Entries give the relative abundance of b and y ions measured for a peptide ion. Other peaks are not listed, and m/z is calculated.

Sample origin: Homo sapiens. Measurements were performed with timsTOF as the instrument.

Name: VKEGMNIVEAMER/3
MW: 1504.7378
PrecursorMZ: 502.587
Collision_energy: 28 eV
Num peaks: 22
228.17 37 b2
304.16 65 y2
330.16 79 b6(2+)
357.21 38 b3
367.68 56 y6(2+)
386.70 39 b7(2+)
414.23 11 b4
424.22 40 y7(2+)
435.20 143 y3
481.24 33 y8(2+)
506.24 456 y4
545.28 78 b5
635.28 999 y5
659.32 421 b6
666.32 92 b12(2+)
703.84 60 y12(2+)
734.35 458 y6
772.40 285 b7
847.43 42 y7
871.47 77 b8
961.48 23 y8
1000.51 47 b9

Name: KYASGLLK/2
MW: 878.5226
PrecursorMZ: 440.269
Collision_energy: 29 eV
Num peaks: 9
260.20 679 y2
373.28 405 y3
430.30 315 y4
507.26 495 b5
517.33 470 y5
588.37 999 y6
620.34 320 b6
733.42 265 b7
751.43 360 y7

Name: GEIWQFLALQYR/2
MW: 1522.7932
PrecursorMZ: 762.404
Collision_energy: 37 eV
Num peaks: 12
300.16 397 b3
466.24 672 y3
486.23 512 b4
579.32 397 y4
614.29 192 b5
650.36 500 y5
761.36 327 b6
763.45 269 y6
874.45 282 b7
910.51 999 y7
1038.57 365 y8
1224.65 224 y9

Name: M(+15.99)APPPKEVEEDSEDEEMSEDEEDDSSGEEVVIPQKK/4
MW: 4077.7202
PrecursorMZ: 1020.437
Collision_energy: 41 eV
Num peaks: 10
500.32 383 y4
620.28 473 b11(2+)
708.37 856 y13(2+)
712.47 593 y6
785.83 999 b14(2+)
914.88 579 b16(2+)
1016.96 774 y18(2+)
1239.56 225 b11
1255.04 323 y22(2+)
1420.59 83 y25(2+)

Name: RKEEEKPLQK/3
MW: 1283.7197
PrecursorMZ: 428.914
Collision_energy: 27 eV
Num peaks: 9
400.72 939 b6(2+)
449.24 590 b7(2+)
485.31 189 y4
505.79 666 b8(2+)
543.29 98 b4
569.81 681 b9(2+)
613.40 704 y5
672.33 863 b5
800.43 999 b6